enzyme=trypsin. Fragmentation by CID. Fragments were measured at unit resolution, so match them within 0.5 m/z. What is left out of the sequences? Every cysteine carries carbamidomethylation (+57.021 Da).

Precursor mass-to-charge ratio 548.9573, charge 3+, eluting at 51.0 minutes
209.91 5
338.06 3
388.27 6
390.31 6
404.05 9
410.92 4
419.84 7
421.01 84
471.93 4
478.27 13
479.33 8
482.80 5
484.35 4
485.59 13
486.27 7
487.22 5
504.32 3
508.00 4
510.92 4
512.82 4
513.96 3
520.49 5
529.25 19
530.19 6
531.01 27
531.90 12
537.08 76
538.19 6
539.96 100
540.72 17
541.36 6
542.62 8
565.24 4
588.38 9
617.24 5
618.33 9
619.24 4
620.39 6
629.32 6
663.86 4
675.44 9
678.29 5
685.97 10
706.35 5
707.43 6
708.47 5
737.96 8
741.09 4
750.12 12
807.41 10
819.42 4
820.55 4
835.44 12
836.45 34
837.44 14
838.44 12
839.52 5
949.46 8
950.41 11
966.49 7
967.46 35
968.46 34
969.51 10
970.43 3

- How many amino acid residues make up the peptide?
  The peptide has 14 residues.

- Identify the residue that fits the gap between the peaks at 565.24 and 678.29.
  Delta = 113.05; match: leucine or isoleucine (L/I) (residue mass 113.08).

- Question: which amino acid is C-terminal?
  K, lysine.

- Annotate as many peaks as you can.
  388.27  y3 +LQK
588.38  y5 +TV
675.44  y6 +S
419.84  y7++ +Y
967.46  y8 +E
484.35  y8++
565.24  b5
678.29  b6 +L
807.41  b7 +E
404.05  b7++
485.59  b8++ +Y
529.25  b9++ +S
629.32  b11++ +TV
685.97  b12++ +L
750.12  b13++ +Q
949.46  y8-H2O

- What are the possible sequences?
  1. AHNELLEYSTVLQK 99%

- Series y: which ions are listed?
  y3, y5, y6, y7 and y8.